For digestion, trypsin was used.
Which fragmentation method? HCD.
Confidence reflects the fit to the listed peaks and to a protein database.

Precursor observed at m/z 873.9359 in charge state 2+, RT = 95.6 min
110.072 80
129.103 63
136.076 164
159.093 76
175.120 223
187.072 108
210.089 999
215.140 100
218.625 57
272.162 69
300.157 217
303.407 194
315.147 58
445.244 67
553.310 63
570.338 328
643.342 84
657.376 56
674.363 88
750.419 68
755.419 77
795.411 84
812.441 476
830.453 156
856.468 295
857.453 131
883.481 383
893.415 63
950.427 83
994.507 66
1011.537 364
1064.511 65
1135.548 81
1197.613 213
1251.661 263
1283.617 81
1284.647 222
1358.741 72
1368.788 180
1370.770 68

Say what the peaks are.
175.120 (y_1) | 570.338 (y_5) | 755.419 (y_7) | 812.441 (y_8) | 883.481 (y_9) | 1011.537 (y_10) | 1197.613 (y_11) | 1284.647 (y_12) | 187.072 (b_2) | 300.157 (b_3) | 553.310 (y_5-NH3) | 795.411 (y_8-NH3) | 994.507 (y_10-NH3) | 272.162 (a_3) | 315.147 (int. WQ) | 136.076 (imm(Y)) | 159.093 (imm(W))

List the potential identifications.
GELYSWQAGGQPNAIR
Estimated confidence: 0.99

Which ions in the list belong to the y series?
y1, y5, y7, y8, y9, y10, y11 and y12.

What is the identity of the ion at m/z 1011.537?
For m/z 1011.537, the assignment is y_10: the last 10 residues (QAGGQPNAIR), charge 1+.

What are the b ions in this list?
b2 and b3.